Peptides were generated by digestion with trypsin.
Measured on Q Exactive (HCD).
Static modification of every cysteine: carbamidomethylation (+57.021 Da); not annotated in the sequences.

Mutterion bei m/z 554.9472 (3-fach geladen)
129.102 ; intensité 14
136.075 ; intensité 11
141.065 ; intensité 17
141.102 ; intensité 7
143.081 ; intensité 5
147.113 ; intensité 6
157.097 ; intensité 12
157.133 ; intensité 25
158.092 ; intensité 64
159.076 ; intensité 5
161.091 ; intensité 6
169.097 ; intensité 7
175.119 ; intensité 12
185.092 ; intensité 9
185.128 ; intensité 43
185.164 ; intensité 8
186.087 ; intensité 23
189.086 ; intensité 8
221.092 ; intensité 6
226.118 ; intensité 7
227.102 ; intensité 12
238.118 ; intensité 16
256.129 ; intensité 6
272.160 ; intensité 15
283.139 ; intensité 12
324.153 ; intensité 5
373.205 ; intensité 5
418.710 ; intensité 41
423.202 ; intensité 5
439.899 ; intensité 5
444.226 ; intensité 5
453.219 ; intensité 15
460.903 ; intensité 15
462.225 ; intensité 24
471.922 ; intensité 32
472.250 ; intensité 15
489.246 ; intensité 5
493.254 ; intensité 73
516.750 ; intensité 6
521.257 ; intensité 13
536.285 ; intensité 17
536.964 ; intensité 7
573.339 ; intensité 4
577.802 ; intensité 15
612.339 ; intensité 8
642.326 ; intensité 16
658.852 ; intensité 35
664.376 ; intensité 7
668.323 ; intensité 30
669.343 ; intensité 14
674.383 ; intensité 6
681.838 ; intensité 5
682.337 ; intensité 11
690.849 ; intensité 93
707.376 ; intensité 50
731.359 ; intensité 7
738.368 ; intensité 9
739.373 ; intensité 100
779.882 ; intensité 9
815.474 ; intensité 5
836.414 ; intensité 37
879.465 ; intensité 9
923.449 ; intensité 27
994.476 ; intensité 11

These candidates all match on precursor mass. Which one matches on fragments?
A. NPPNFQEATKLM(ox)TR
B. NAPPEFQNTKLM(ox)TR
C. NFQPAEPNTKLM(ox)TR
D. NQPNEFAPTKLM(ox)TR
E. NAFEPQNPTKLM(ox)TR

Pick B, NAPPEFQNTKLM(ox)TR.

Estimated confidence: firm
Annotation: 175.119 is y1 | 423.202 is y3 | 536.285 is y4 | 664.376 is y5 | 879.465 is y7 | 577.802 is y9(2+) | 642.326 is y10(2+) | 690.849 is y11(2+) | 460.903 is y11(3+) | 739.373 is y12(2+) | 493.254 is y12(3+) | 186.087 is b2 | 283.139 is b3 | 815.474 is y7-CH4SO | 658.852 is y11-CH4SO(2+) | 681.838 is y11-H2O(2+) | 682.337 is y11-NH3(2+) | 707.376 is y12-CH4SO(2+) | 158.092 is a2 | 324.153 is int(PPE) | 472.250 is int(QNTK)
Another precursor seems to contribute: LASPAFSEASK/2 at m/z 554.29, with 147.113 is y1 | 185.128 is b2 | 272.160 is b3 | 521.257 is y5 | 668.323 is y6 | 836.414 is y8 | 923.449 is y9 | 994.476 is y10